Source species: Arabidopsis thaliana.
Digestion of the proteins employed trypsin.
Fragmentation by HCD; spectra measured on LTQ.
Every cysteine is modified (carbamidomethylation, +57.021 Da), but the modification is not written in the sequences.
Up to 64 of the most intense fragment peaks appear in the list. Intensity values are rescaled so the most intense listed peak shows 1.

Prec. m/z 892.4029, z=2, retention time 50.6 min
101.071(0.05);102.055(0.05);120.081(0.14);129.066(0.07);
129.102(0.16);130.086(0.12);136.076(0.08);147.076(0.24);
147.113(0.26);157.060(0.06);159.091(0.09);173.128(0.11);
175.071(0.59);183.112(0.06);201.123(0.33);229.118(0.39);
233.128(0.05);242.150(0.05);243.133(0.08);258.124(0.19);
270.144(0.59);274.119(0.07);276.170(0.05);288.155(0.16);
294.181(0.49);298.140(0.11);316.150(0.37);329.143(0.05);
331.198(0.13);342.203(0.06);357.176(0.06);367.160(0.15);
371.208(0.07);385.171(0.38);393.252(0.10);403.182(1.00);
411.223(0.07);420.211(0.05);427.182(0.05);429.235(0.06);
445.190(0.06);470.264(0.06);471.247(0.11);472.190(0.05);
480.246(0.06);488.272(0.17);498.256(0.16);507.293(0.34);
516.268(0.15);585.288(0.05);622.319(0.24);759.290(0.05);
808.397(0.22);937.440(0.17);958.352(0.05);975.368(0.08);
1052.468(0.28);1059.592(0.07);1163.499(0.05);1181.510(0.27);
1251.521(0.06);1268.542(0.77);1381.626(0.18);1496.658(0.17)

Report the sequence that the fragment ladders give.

The uncharged mass of the precursor at m/z 892.4029 (2+) is 1782.791 Da.

We read the y series from the C-terminus, starting from water plus a proton (19.018):
y1 147.113: +128.095 = K
y2 294.181: +147.068 = F
y3 393.252: +99.071 = V
y4 507.293: +114.041 = N
y5 622.319: +115.026 = D
y6 808.397: +186.078 = W
y7 937.440: +129.043 = E
y8 1052.468: +115.028 = D
y9 1181.510: +129.042 = E
y10 1268.542: +87.032 = S
y11 1381.626: +113.084 = L/I
y12 1496.658: +115.032 = D
What is left from the last y ion to MH+: 287.14 = a gap that could be M + R, or T + W

b ions: N-terminus first, starting mass one proton (1.007):
b2 175.071: +174.064 = a mass that would fit S + S
b3 288.155: +113.084 = L/I
b4 403.182: +115.027 = D
b5 516.268: +113.086 = L/I

These singly charged ions give only part of the sequence: <gap 174.064>LDLSEDEWDNVFK. L = Leu or Ile.

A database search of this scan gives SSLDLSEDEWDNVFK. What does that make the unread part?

174.064 Da is SS, whose residues add up to 174.064.
Peptide mass: 1782.795 Da (calculated).

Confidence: secure, 99%
Identified fragments: Imm-E = 102.055, Imm-F = 120.081, y1-H2O+ = 129.102, y1-NH3+ = 130.086, a2+ = 147.076, y1+ = 147.113, b2-H2O+ = 157.060, Imm-W = 159.091, SL-CO internal = 173.128, b2+ = 175.071, SL-H2O internal = 183.112, SL internal = 201.123, LD internal = 229.118, b3-H2O+ = 270.144, y2-H2O+ = 276.170, b3+ = 288.155, y2+ = 294.181, SLD-H2O internal = 298.140, SLD internal = 316.150, DNV internal = 329.143, LDL internal = 342.203, b4-H2O+ = 385.171, y3+ = 393.252, b4+ = 403.182, SLDL internal = 429.235, DLSE internal = 445.190, a5+ = 488.272, b5-H2O+ = 498.256, y4+ = 507.293, b5+ = 516.268, b6-H2O+ = 585.288, y5+ = 622.319, y6+ = 808.397, y7+ = 937.440, y8+ = 1052.468, y9-H2O+ = 1163.499, y9+ = 1181.510, y10-NH3+ = 1251.521, y10+ = 1268.542, y11+ = 1381.626, y12+ = 1496.658